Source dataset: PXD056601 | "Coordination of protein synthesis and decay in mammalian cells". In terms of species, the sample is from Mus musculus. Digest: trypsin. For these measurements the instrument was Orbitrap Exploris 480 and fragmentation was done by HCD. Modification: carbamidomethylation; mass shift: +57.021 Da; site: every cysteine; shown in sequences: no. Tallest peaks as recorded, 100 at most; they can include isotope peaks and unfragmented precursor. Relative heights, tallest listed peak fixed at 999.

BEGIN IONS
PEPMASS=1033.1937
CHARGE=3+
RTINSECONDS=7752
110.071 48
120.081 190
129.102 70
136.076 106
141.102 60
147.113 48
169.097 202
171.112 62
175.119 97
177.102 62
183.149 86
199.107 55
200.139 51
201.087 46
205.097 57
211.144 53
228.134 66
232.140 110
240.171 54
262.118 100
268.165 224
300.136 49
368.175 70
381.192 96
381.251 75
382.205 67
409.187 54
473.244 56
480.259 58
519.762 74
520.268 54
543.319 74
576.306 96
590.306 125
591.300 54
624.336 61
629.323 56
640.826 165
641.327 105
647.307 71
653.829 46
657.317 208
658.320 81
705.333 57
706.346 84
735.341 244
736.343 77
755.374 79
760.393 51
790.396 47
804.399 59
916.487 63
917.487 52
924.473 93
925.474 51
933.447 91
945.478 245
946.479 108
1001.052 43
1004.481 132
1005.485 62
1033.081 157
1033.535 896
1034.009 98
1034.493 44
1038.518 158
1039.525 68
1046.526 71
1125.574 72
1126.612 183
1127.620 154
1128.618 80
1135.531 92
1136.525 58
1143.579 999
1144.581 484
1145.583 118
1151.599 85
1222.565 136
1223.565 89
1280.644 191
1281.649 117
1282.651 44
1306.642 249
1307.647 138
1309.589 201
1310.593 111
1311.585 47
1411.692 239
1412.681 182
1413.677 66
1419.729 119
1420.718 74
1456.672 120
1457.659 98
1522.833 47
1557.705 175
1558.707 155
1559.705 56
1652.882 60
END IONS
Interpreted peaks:
y1 +R	175.119
y2 +G	232.140
y6	735.341
y6(2+)	368.175
y8 +PL	945.478
y8(2+)	473.244
y9 +T	1046.526
y10 +P	1143.579
y11 +Y	1306.642
y11(2+)	653.829
y12 +L	1419.729
b6	657.317
b9 +PGL	924.473
b10 +N	1038.518
b10(2+)	519.762
b11 +I	1151.599
b11(2+)	576.306
b12 +E	1280.644
b12(2+)	640.826
b13 +M	1411.692
b13(2+)	706.346
b15(2+) +PA	790.396
b21(2+)	1125.574
a6	629.323
internal PA-28	141.102
internal PA	169.097
internal GL	171.112
internal LP-28	183.149
internal PT	199.107
internal LN-28	200.139
internal LP	211.144
internal LN	228.134
internal GLP	268.165
internal MPA	300.136
internal LPGL	381.251
internal PGLN	382.205
internal PGLNIE	624.336
immonium H	110.071
immonium F	120.081
immonium Y	136.076
b10(2+) iso1	520.268
b12(2+) iso1	641.327
b6 iso1	658.320
y6 iso1	736.343
b9 iso1	925.474
y8 iso1	946.479
b10 iso1	1039.525
y10 iso1	1144.581
y10 iso2	1145.583
b12 iso1	1281.649
b12 iso2	1282.651
y11 iso1	1307.647
Call: AMFHGLPGLNIEMPAVLYPTPLPQYDGR (0.99)
Error: +0.9 ppm
Intensity explained: 57%
Bonds covered: 16 of 27
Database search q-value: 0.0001
Organism: Mus musculus
Observed mass: 3096.559 Da